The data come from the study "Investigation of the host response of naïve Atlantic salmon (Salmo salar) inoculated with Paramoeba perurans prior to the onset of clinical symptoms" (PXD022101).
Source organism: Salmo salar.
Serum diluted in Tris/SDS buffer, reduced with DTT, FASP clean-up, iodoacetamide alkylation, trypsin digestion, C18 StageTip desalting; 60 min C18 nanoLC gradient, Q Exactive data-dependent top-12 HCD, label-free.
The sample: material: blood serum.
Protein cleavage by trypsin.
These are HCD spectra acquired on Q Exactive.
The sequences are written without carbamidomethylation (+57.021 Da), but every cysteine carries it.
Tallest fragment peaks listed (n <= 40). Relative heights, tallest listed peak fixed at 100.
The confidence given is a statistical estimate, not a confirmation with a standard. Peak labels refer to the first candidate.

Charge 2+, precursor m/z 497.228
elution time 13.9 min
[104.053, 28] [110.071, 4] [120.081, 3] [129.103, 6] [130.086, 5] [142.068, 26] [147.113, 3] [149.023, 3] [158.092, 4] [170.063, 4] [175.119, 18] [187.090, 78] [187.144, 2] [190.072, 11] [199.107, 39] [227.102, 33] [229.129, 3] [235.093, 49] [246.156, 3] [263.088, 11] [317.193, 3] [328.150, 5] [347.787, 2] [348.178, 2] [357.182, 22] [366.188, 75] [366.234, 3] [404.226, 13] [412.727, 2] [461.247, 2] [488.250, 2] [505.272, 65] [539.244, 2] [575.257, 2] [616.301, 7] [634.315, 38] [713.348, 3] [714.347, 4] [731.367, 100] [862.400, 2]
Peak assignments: 175.119 is y1; 246.156 is y2; 317.193 is y3; 404.226 is y4; 505.272 is y5; 634.315 is y6; 731.367 is y7; 366.188 is y7++; 862.400 is y8; 263.088 is b2; 158.092 is y1-NH3; 229.129 is y2-NH3; 488.250 is y5-NH3; 616.301 is y6-H2O; 714.347 is y7-NH3; 357.182 is y7-H2O++; 235.093 is a2; 199.107 is int PE-CO; 227.102 is int PE; 328.150 is int PET; 104.053 is imm. M
Putative peptide: MMPETSAAR
Est. probability: 0.99
Modified residues: none; Calculated mass: 992.4419 Da; Cleavages seen: 8 of 8; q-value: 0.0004; Protein match: Alpha-2-macroglobulin isoform X1 (LOC106612540, A0ABM3FAX4); Residues: 754-762; Residues the ladder does not order: none